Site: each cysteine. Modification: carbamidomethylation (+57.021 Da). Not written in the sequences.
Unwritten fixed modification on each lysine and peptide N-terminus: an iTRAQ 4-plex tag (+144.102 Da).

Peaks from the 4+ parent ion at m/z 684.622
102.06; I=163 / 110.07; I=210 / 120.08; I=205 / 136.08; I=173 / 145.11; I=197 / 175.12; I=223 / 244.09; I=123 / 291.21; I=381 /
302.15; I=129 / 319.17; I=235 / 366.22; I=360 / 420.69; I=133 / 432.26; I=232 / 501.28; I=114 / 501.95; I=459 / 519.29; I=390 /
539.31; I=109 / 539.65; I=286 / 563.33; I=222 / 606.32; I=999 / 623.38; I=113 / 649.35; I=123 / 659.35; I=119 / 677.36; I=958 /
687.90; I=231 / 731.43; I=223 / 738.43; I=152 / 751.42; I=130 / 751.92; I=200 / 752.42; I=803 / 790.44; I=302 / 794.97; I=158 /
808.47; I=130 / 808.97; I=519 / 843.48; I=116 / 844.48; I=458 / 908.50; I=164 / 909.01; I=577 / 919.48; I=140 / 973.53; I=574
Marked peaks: {"y1 +R": 175.12, "y3 +SG": 319.17, "y4 +L": 432.26, "y5 +S": 519.29, "y6 +S": 606.32, "y7 +A": 677.36, "y8 +L": 790.44, "y9 +E": 919.48, "b4": 731.43, "b4++": 366.22, "b7++ +LEK": 623.38, "b8++ +E": 687.90, "b9++ +E": 752.42, "b9+++": 501.95, "b10++ +L": 808.97, "b10+++": 539.65, "b11++ +A": 844.48, "b11+++": 563.33, "b12++ +E": 909.01, "b13++ +E": 973.53, "b13+++": 649.35, "y3-NH3": 302.15, "y5-H2O": 501.28, "y7-H2O": 659.35, "imm. E": 102.06, "whole tag": 145.11}
Rank 1: KQADLEKEELAEELASSLSGR - 0.99
Molecular formula: C108[13C]9H199N30[15N]3O41
Matched intensity: 79%
Cleavages seen: 14 of 20
Neutral mass: 2734.459 Da
Residues whose order the peaks leave open: K1-D4, L5-K7, S19-G20

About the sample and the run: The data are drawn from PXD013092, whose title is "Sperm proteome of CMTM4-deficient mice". The sample is from Mus musculus. Recorded for this sample: material: sperm; itraq mix: Cmtm4 knockout and wild type. Digestion of the proteins employed trypsin. Tandem mass spectra were obtained on Q Exactive.